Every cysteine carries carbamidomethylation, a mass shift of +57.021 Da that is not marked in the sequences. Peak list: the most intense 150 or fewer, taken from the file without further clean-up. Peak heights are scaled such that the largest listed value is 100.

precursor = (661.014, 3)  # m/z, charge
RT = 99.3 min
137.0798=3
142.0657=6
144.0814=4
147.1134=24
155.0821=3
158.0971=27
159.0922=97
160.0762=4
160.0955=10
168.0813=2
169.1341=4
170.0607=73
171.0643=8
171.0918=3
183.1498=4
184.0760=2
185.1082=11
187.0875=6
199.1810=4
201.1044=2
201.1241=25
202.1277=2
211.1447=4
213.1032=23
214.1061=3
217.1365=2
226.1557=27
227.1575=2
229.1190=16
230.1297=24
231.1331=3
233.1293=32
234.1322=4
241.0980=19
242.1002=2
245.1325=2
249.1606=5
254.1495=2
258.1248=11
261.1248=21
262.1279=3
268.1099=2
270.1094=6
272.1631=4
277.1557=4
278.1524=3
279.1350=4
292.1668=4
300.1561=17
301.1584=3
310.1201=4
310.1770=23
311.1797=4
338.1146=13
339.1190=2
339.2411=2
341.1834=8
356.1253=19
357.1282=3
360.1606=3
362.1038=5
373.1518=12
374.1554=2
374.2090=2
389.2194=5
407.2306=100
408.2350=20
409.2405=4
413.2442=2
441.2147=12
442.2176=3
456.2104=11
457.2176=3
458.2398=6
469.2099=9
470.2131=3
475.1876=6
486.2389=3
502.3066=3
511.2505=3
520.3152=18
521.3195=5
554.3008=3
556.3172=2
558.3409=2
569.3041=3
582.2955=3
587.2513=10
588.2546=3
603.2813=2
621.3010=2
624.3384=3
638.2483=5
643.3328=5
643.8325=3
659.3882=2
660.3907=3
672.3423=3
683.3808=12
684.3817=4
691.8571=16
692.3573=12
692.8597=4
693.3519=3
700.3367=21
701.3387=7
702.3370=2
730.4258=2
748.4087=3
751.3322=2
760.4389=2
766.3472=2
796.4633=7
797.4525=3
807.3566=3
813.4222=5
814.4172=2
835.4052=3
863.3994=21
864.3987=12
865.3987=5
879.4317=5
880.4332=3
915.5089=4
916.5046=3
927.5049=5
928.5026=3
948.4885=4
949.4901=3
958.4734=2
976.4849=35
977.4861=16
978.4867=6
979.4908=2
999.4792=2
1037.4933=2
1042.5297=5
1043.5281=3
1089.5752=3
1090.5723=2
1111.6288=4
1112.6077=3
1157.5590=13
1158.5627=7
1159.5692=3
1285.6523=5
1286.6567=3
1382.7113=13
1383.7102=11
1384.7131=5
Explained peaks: 407.2306: y3, 159.0922: Imm-W, 147.1134: y1, 230.1297: a2, 310.1770: y2, 700.3367: int PKDDML, 408.2350: y3 13C, 520.3152: y4, 300.1561: int ADI, 691.8571: y11²⁺, 1382.7113: y11, 1157.5590: y9, 692.3573: y11²⁺ 13C, 683.3808: y5, 373.1518: b3, 258.1248: b2, 456.2104: int PKDD, 1383.7102: y11 13C, 160.0955: Imm-W 13C, 587.2513: int PKDDM, 341.1834: int PKD, 1158.5627: y9 13C, 796.4633: y6, 701.3387: int PKDDML 13C, 475.1876: int DDML, 458.2398: a4, 362.1038: int DDM, 389.2194: y3-H2O, 927.5049: y7, 1042.5297: y8, 521.3195: y4 13C, 643.3328: y10²⁺, 1285.6523: y10, 1384.7131: y11 13C2, 292.1668: y2-H2O, 684.3817: y5 13C, 692.8597: y11²⁺ 13C2, 409.2405: y3 13C2, 311.1797: y2 13C, 360.1606: int DML, 928.5026: y7 13C, 643.8325: y10²⁺ 13C, 588.2546: int PKDDM 13C, 1286.6567: y10 13C, 301.1584: int ADI 13C, 1159.5692: y9 13C2, 231.1331: a2 13C, 457.2176: int PKDD 13C, 1043.5281: y8 13C, 486.2389: b4, 502.3066: y4-H2O, 339.2411: int LPK, 374.1554: b3 13C, 702.3370: int PKDDML 13C2, 1037.4933: b9-NH3, 374.2090: int YLP, 413.2442: int ADIL
Candidate sequences:
1) WADILPKDDMLYLPYK - 99%
Mods: none
Monoisotopic mass: 1980.0067 Da
Share of listed intensity explained: 49%
Bond coverage: 14 of 15
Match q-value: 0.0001
From protein: Hypothetical (Triheme) protein (KsCSTR_28140, Q1Q0T9)
Position in protein: 218-233
Protein's organism: Kuenenia stuttgartiensis
Residues the ladder does not order: W1-A2

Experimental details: The study covers Candidatus Kuenenia stuttgartensis and Candidatus Brocadia sapporoensis. The study characterises the surface-layer protein glycosylation of anammox bacteria, mainly Ca. Kuenenia stuttgartiensis, using a new untargeted glycoproteomics approach that bins glycan masses from high-resolution shotgun proteomics data. Enrichment culture biomass and a gel-isolated putative surface-layer protein of Ca. Brocadia sapporoensis were analysed. Recorded for this sample: material: enrichment culture biomass. The proteins had been digested by trypsin. Spectra from Q Exactive, fragmentation method HCD.